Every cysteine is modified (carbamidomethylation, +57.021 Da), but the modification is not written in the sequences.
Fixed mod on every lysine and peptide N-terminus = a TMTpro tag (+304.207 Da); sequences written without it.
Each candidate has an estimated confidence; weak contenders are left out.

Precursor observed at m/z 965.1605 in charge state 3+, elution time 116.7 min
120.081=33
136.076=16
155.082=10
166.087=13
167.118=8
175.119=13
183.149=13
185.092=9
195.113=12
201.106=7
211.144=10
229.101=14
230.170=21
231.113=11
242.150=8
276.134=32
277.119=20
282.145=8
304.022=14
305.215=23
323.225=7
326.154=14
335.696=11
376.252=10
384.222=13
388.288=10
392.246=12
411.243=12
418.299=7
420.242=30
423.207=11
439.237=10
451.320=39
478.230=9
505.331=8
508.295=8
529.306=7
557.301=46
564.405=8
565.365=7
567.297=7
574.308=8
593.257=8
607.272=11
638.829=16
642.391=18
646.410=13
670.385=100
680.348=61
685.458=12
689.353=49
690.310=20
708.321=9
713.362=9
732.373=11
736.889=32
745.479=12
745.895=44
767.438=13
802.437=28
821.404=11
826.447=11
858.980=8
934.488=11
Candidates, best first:
  DHLPPPGEETLILMCGPPPMIQF (confidence 99%)
Modifications: only the fixed ones
Chemical formula: C125[13C]7H206N28[15N]2O36S3
Share of listed intensity explained: 71%
Source protein: NADH-cytochrome b5 reductase 3 (Cyb5r3, P20070)
Organism: Rattus norvegicus
Marked peaks:
m/z 166.09: y1
m/z 732.37: y6
m/z 420.24: b1
m/z 557.30: b2
m/z 670.39: b3
m/z 335.70: b3 2+
m/z 767.44: b4
m/z 384.22: b4 2+
m/z 574.31: b8 2+
m/z 638.83: b9 2+
m/z 689.35: b10 2+
m/z 745.90: b11 2+
m/z 802.44: b12 2+
m/z 858.98: b13 2+
m/z 276.13: y2-H2O
m/z 277.12: y2-NH3
m/z 680.35: b10-H2O 2+
m/z 736.89: b11-H2O 2+
m/z 392.25: a1
m/z 529.31: a2
m/z 642.39: a3
m/z 155.08: PG internal
m/z 167.12: PP-CO internal
m/z 183.15: LP-CO internal
m/z 195.11: PP internal
m/z 201.11: PM-CO internal
m/z 211.14: LP internal
m/z 229.10: PM internal
m/z 242.15: IQ internal
m/z 326.15: PPM internal
m/z 423.21: PPPM internal
m/z 439.24: PPMI internal
m/z 478.23: PPPGE internal
m/z 567.30: PPMIQ internal
m/z 607.27: PPPGEE internal
m/z 120.08: imm(F)
m/z 305.22: tag ion

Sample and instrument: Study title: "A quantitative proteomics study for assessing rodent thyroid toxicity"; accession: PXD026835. In terms of species, the sample is from Rattus norvegicus. Recorded for this sample: strain: Wistar (RjHan:WI), male; material: liver; fraction: 2. The peptides result from digestion with trypsin. Data were collected with HCD fragmentation on Q Exactive HF.